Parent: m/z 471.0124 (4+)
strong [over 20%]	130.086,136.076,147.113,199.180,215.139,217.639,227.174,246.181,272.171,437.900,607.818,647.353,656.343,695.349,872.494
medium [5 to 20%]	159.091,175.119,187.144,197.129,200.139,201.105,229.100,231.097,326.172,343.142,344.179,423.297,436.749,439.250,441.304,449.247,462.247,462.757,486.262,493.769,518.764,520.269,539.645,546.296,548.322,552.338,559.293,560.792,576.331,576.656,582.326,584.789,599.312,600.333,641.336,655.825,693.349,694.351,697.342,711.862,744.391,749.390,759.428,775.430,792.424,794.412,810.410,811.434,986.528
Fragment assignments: 147.113 -> y1+, 546.296 -> y4+, 775.430 -> y6+, 872.494 -> y7+, 436.749 -> y7++, 986.528 -> y8+, 493.769 -> y8++, 559.293 -> y9++, 607.818 -> y10++, 656.343 -> y11++, 437.900 -> y11+++, 227.174 -> b2+, 441.304 -> b4+, 130.086 -> y1-NH3+, 599.312 -> y10-NH3++, 711.862 -> y12-H2O++, 423.297 -> b4-H2O+, 552.338 -> b5-H2O+, 199.180 -> a2+, 187.144 -> int. LT-CO, 197.129 -> int. LT-H2O, 201.105 -> int. PM-CO, 215.139 -> int. LT, 229.100 -> int. PM, 231.097 -> int. TE, 326.172 -> int. LTE-H2O, 343.142 -> int. PMN, 344.179 -> int. LTE
Matches:
#1 ILLTEPPMNPTKNREK - secure
Modified residues: none
Formula: C82H141N23O25S
Error: +0.8 ppm
Matched intensity: 52%
Cleavages seen: 10 of 15
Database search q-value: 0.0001
Measured neutral mass: 1880.020 Da

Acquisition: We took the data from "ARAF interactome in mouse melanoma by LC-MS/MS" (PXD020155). The specimen is from Mus musculus. Recorded for this sample: strain: NRAS-mutated mouse melanoma cells; material: cultured melanoma cells; medium: HAM F-12 with 10% fetal bovine serum; extract: anti-ARAF immunoprecipitation, on-bead tryptic digest. Proteolysis was carried out with trypsin. Fragment spectra were generated by HCD and measured on Q Exactive HF-X.